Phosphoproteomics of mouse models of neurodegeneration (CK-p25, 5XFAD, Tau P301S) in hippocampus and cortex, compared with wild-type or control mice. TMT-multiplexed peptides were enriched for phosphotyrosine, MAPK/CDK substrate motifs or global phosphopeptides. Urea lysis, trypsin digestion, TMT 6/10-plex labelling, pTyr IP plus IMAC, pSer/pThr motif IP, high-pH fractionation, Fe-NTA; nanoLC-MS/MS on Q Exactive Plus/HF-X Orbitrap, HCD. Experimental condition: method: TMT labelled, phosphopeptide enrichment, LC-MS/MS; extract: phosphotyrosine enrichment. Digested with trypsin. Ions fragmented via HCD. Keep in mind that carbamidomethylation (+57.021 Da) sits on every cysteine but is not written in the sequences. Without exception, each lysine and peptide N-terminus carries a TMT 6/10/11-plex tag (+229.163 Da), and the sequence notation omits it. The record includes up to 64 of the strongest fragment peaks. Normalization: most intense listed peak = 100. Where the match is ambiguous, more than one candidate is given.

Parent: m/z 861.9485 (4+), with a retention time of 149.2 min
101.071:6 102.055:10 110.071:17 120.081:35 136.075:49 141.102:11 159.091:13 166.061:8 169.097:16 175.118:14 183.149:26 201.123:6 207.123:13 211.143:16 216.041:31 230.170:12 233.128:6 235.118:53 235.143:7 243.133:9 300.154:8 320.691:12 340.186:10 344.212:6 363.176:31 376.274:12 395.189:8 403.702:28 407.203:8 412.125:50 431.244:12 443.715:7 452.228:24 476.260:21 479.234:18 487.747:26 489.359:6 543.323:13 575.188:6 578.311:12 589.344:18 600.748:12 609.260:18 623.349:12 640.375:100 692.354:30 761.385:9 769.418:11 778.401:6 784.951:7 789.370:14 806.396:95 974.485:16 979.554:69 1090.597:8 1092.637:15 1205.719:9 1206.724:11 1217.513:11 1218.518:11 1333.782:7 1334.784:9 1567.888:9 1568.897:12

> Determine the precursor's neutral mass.
Mass (neutral) 3443.765 Da, computed as (m/z − 1.00728) × 4.

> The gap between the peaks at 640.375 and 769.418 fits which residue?
Observed difference: 129.043. Matching residue: glutamate (E). Residue mass: 129.043.

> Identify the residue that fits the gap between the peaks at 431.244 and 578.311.
Subtraction gives 147.067, which matches the residue mass of phenylalanine (F) (147.068).

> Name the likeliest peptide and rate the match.
  NSFNNPAY[Phospho]YVLEGVPHQLLPLEPPSLAR | 0.90

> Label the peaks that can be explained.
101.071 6 immonium Q
102.055 10 immonium E
110.071 17 immonium H
120.081 35 immonium F
136.075 49 immonium Y
141.102 11 internal-PA-CO
159.091 13 ?
166.061 8 ?
169.097 16 internal-PA
175.118 14 y1
183.149 26 internal-LP-CO
201.123 6 internal-SL
207.123 13 internal-PH-CO
211.143 16 internal-LP
216.041 31 immonium Y(ph)
230.170 12 whole tag
233.128 6 ?
235.118 53 internal-PH
235.143 7 ?
243.133 9 internal-LE
300.154 8 internal-LEG
320.691 12 y6^2
340.186 10 internal-PLE
344.212 6 b1
363.176 31 internal-PHQ
376.274 12 ?
395.189 8 ?
403.702 28 ?
407.203 8 ?
412.125 50 internal-PAY[Phospho]
431.244 12 b2
443.715 7 ?
452.228 24 ?
476.260 21 internal-PHQL
479.234 18 ?
487.747 26 ?
489.359 6 ?
543.323 13 y5
575.188 6 internal-PAY[Phospho]Y
578.311 12 b3
589.344 18 internal-PHQLL
600.748 12 ?
609.260 18 ?
623.349 12 y6-NH3
640.375 100 y6
692.354 30 b4
761.385 9 ?
769.418 11 y7
778.401 6 a5
784.951 7 ?
789.370 14 b5-NH3
806.396 95 b5
974.485 16 b7
979.554 69 y9
1090.597 8 ?
1092.637 15 y10
1205.719 9 y11
1206.724 11 y11 13C
1217.513 11 b8
1218.518 11 b8 13C
1333.782 7 y12
1334.784 9 y12 13C
1567.888 9 y14
1568.897 12 y14 13C

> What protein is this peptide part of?
Phosphatidylinositol 3,4,5-trisphosphate 5-phosphatase 2 (Inppl1, Q6P549), residues 980 to 1007.